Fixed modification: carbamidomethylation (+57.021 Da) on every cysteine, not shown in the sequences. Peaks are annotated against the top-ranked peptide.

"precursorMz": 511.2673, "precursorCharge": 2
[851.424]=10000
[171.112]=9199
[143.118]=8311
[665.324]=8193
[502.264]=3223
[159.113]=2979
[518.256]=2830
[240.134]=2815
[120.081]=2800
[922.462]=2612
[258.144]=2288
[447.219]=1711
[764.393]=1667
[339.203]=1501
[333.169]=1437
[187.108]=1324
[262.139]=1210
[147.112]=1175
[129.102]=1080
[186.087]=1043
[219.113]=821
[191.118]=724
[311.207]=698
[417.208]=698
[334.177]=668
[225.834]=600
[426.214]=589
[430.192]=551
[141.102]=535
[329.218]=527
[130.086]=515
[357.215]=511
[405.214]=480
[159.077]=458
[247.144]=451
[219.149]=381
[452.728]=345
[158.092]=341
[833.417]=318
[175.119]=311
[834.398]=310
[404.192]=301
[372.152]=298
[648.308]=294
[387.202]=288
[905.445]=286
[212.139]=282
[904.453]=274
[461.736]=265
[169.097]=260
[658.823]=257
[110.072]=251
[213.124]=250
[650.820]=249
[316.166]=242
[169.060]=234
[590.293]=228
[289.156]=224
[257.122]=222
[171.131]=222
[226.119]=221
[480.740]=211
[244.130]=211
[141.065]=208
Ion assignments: 147.11 y1, 262.14 y2, 447.22 y4, 518.26 y5, 665.32 y6, 333.17 y6++, 764.39 y7, 851.42 y8, 426.21 y8++, 922.46 y9, 461.74 y9++, 171.11 b2, 258.14 b3, 357.22 b4, 129.10 y1-H2O, 130.09 y1-NH3, 244.13 y2-H2O, 430.19 y4-NH3, 833.42 y8-H2O, 834.40 y8-NH3, 417.21 y8-H2O++, 904.45 y9-H2O, 452.73 y9-H2O++, 240.13 b3-H2O, 339.20 b4-H2O, 143.12 a2, 329.22 a4, 502.26 p-H2O++, 141.07 internal AS-H2O, 158.09 internal AN-CO, 159.08 internal AS, 159.11 internal SV-CO, 169.10 internal SV-H2O, 186.09 internal AN, 187.11 internal SV, 191.12 internal FA-CO, 219.11 internal FA, 219.15 internal VF-CO, 247.14 internal VF, 257.12 internal ANA, 316.17 internal SVF-H2O, 334.18 internal SVF, 372.15 internal ANAD, 404.19 internal FANA, 405.21 internal ASVF, 120.08 imm. F
Ranked matches:
1) VASVFANADK (confident, 99%)
Molecular formula: C45H72N12O15 | Intensity explained: 93% | Bond coverage: 8 of 9 | Source protein: Protein polybromo-1 (PBRM1, Q86U86) | Residues: 1097-1106 | Species: Homo sapiens

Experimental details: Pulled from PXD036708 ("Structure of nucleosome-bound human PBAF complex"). Sampled organism(s): Homo sapiens. Proteolysis was carried out with trypsin. Fragmentation by HCD; spectra measured on Q Exactive.